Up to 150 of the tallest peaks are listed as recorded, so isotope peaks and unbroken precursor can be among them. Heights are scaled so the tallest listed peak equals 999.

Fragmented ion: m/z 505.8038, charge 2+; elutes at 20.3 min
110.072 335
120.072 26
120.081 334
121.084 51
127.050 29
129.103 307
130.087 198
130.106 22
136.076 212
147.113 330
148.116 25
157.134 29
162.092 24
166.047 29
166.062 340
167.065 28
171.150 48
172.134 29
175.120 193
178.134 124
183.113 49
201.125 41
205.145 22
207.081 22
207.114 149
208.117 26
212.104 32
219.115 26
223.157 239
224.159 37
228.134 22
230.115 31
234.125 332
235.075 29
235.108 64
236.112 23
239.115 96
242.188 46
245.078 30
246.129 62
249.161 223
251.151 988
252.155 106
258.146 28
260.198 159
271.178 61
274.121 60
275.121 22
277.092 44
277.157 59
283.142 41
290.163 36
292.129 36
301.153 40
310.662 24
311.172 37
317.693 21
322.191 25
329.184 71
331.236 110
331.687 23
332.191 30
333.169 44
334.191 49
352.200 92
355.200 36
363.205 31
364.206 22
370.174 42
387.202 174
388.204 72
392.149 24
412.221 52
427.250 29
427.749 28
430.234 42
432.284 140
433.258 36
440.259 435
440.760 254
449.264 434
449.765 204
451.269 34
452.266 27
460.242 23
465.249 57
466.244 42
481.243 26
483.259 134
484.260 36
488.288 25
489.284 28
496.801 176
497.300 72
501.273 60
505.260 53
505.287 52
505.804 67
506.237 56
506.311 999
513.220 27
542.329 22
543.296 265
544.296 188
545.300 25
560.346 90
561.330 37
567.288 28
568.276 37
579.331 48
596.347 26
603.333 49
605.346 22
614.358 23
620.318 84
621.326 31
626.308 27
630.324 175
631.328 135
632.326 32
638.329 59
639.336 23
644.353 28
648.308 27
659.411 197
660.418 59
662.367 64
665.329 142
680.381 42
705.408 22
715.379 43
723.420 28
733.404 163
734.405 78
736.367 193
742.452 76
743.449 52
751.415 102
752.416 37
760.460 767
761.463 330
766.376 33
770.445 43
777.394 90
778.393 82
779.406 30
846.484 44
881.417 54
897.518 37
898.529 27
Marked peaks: 110.072 immonium H, 129.103 y1-H2O, 130.087 y1-NH3, 130.106 y1-H2O iso1, 147.113 y1, 148.116 y1 iso1, 183.113 internal TV-H2O, 201.125 internal TV, 212.104 internal QT-H2O, 223.157 a2, 224.159 a2 iso1, 228.134 internal VQ, 230.115 internal QT, 239.115 internal HT, 242.188 y2-H2O, 251.151 b2, 252.155 b2 iso1, 260.198 y2, 283.142 internal QTA-H2O, 301.153 internal QTA, 311.172 internal TVQ-H2O, 329.184 internal TVQ, 331.236 y3, 331.687 b6-H2O^2+, 334.191 b3-H2O, 352.200 b3, 430.234 internal TVQT, 432.284 y4, 433.258 b4-H2O, 440.259 y8-H2O^2+, 440.760 y8-H2O^2+ iso1, 449.264 y8^2+, 449.765 y8^2+ iso1, 451.269 b4, 466.244 internal HTVQ, 496.801 p-H2O^2+, 497.300 p-H2O^2+ iso1, 505.804 p^2+, 542.329 y5-H2O, 560.346 y5, 579.331 b5, 659.411 y6, 660.418 y6 iso1, 662.367 b6-H2O, 680.381 b6, 723.420 a7, 733.404 b7-H2O, 734.405 b7-H2O iso1, 742.452 y7-H2O, 743.449 y7-H2O iso1, 751.415 b7, 752.416 b7 iso1, 760.460 y7, 761.463 y7 iso1, 846.484 b8-H2O, 897.518 y8, 898.529 y8 iso1
Assignment: LHTVQTALK
Assignment confidence: 99%
Mods: none
Formula: C45H79N13O13
Share of listed intensity explained: 52%
Protein: RE74585p (Dmel\CG9775, Q9VN39)
Location: 59-67
Precursor neutral mass: 1009.593 Da
Stretches of unproven order: none

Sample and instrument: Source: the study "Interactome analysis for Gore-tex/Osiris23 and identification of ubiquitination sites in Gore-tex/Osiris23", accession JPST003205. organism=Drosophila melanogaster. Experimental condition: strain: Schneider 2 (S2) cells; material: cultured cells; medium: Sf-900II serum-free medium. Digested with trypsin.